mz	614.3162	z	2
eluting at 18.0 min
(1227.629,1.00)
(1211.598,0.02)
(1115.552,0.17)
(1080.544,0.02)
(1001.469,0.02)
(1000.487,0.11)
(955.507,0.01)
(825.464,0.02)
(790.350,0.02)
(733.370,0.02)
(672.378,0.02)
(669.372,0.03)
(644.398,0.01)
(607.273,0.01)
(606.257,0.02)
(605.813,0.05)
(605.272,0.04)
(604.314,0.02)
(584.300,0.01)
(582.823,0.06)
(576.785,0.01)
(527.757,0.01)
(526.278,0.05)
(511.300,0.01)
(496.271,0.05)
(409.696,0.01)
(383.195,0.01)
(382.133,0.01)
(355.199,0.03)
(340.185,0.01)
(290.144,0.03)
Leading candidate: ARPLSFHEDR (90%)
PTMs: none | Formula: C53H82N18O16 | Theoretical neutral mass: 1226.6156 Da | Precursor mass error: +1.8 ppm | Matched intensity: 63% | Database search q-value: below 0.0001 | Precursor neutral mass: 1226.618 Da | Stretches of unproven order: A1-R2, P3-L4, S5-F6, H7-E8, D9-R10
Annotated peaks:
* 290.144 = y2
* 790.350 = y6
* 1000.487 = y8
* 672.378 = b6
* 605.813 = p-NH3^2
* 1227.629 = p
Looks chimeric with: LPEGVKPAM(ox)DR [z=2] - b3 340.185, y5 605.272, y6 733.370, y10 1115.552

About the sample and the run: Organism(s): Caulobacter vibrioides NA1000. The sample: strain: NA1000; material: whole cells. Enzyme: trypsin. The peptides were measured on timsTOF Pro.